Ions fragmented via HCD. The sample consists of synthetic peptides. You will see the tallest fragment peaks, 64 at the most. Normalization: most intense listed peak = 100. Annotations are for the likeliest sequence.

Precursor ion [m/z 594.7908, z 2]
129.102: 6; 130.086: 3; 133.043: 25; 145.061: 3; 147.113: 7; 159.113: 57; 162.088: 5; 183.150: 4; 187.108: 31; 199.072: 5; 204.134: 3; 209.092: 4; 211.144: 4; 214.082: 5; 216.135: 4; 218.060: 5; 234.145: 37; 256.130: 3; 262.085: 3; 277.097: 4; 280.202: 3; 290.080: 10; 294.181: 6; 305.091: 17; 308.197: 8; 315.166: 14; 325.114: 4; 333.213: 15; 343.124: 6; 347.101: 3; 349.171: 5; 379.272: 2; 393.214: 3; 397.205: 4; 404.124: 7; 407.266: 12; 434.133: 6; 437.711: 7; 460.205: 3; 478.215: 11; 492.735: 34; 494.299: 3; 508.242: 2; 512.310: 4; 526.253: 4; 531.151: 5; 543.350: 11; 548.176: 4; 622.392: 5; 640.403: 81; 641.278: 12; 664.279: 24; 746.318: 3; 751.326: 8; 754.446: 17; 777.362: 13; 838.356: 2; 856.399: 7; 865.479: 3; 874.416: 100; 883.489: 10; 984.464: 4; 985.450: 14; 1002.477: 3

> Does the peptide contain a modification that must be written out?
No, nothing to report.

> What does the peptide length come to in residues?
Number of residues: 11.

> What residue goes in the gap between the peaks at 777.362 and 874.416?
Difference 97.054, in line with proline (P) (residue mass 97.053).

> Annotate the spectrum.
  129.102 y1-H2O
  130.086 y1-NH3
  147.113 y1
  159.113 a2
  183.150 int PL-CO
  187.108 b2
  211.144 int PL
  216.135 y2-H2O
  234.145 y2
  315.166 b3
  349.171 y3
  437.711 y8++
  460.205 y4-H2O
  478.215 y4
  492.735 y9-H2O++
  526.253 int PLADE
  641.278 int PLADED
  664.279 y6
  777.362 y7
  856.399 y8-H2O
  874.416 y8
  984.464 y9-H2O
  985.450 y9-NH3
  1002.477 y9

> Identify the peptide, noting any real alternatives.
SVQPLADEDSK
How sure: firm